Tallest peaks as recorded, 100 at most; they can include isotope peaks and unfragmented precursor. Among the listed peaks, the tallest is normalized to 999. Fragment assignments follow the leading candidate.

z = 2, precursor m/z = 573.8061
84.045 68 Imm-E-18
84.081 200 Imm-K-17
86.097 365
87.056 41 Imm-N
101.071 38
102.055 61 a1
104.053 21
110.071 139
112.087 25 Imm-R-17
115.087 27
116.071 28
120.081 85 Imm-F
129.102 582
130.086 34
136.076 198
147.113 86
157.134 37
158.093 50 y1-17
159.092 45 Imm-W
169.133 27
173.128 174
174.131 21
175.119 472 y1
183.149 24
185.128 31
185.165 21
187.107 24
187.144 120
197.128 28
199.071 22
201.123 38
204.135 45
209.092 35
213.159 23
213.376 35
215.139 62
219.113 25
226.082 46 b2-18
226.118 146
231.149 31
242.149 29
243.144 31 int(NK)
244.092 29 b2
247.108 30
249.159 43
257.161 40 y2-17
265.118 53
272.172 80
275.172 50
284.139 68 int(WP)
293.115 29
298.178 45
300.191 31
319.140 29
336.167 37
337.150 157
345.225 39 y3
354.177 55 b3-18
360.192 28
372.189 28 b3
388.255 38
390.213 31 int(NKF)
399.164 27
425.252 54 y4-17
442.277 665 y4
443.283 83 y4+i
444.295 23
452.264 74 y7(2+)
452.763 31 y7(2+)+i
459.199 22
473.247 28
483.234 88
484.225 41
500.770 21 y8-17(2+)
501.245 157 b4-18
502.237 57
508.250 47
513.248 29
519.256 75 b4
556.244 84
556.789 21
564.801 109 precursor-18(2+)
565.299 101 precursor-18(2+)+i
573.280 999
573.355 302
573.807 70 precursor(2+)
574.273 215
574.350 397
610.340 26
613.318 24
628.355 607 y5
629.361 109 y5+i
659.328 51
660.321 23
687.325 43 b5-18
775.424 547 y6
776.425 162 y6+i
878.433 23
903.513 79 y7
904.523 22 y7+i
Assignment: ENKFWPAVR, high
PTMs: none
Chemical formula: C54H79N15O13
Calculated mass: 1145.5982 Da
Precursor mass error: -0.5 ppm
Share of listed intensity explained: 44%
Backbone bonds with an ion: 6 of 8
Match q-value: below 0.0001
Order not shown by the fragments: E1-N2, A7-V8

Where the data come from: This sample is of Maribacter sp. MAR_2009_72 origin. The sample: strain: MAR_2009_72 (DSM 29384); material: cells; medium: HaHa_100V with 0.3 g/L casamino acids; treatment: galactose; dose: 2 g/L; time: harvest at OD600 0.25. Proteolysis was carried out with trypsin. The instrument was Q Exactive HF, and the fragmentation method was HCD.